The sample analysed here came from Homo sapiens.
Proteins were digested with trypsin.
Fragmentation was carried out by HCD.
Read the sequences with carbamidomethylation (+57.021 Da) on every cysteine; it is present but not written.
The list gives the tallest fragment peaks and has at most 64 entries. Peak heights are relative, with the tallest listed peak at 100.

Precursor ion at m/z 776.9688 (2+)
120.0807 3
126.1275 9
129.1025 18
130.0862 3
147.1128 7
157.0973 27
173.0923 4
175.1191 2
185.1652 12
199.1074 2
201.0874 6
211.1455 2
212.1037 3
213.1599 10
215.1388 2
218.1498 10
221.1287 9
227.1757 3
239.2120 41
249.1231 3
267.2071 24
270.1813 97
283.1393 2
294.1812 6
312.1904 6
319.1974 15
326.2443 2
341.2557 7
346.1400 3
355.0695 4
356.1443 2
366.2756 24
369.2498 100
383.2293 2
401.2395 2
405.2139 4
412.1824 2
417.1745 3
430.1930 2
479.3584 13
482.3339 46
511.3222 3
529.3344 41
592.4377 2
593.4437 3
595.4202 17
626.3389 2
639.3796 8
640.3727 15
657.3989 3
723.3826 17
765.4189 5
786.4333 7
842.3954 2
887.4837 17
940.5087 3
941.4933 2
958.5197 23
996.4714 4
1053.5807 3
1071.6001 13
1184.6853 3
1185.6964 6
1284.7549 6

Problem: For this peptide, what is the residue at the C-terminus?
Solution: Lysine, i.e. K.

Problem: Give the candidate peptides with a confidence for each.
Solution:
1. (carb)-LLVILATEQPLTAK (confident)

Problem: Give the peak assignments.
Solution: 147.11 is y1 | 218.15 is y2 | 319.20 is y3 | 529.33 is y5 | 657.40 is y6 | 786.43 is y7 | 887.48 is y8 | 958.52 is y9 | 1071.60 is y10 | 1184.69 is y11 | 157.10 is b1 | 270.18 is b2 | 369.25 is b3 | 482.33 is b4 | 595.42 is b5 | 130.09 is y1-17 | 511.32 is y5-18 | 639.38 is y6-18 | 640.37 is y6-17 | 940.51 is y9-18 | 941.49 is y9-17 | 129.10 is a1 | 341.26 is a3 | 173.09 is int(AT) | 185.17 is int(LV-28) | 211.15 is int(PL) | 213.16 is int(LV) | 215.14 is int(LT) | 227.18 is int(IL) | 294.18 is int(PLT-18) | 312.19 is int(PLT) | 326.24 is int(LVI) | 383.23 is int(PLTA) | 430.19 is int(ATEQ)

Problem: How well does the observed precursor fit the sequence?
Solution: Calculated m/z 776.9691 implies an error of -0.4 ppm.